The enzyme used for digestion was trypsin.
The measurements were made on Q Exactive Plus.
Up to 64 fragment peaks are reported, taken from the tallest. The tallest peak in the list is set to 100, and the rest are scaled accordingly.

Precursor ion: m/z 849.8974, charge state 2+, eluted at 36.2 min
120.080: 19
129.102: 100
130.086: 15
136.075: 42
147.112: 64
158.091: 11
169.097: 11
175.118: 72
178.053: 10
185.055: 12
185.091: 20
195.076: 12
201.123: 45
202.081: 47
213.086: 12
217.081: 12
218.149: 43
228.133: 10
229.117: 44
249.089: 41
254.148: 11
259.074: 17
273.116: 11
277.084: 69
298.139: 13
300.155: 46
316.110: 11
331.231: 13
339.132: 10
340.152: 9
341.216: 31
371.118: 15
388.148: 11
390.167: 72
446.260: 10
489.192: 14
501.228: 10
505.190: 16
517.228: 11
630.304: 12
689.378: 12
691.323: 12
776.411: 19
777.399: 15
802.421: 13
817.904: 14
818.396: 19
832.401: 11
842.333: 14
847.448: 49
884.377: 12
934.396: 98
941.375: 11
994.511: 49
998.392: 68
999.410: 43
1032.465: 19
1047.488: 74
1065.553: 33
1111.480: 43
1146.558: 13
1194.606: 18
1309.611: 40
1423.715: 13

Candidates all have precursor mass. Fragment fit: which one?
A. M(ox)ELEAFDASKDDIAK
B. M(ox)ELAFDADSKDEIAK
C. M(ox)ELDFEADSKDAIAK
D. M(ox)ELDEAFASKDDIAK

D. Matching the b and y ions to the spectrum gives 10 for A, 6 for B, 9 for C and 14 for D.

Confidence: very strong, 99%
Peak assignments: imm(F) (120.080), y1-H2O (129.102), y1-NH3 (130.086), y1 (147.112), y2-NH3 (201.123), b2-CH4SO (213.086), y2 (218.149), a2 (249.089), b2-H2O (259.074), b2 (277.084), internal DIA (300.155), internal DEA (316.110), y3 (331.231), b3 (390.167), y4 (446.260), b4 (505.190), y6 (689.378), y7 (776.411), y8 (847.448), y9 (994.511), y10 (1065.553), y11 (1194.606), y12 (1309.611)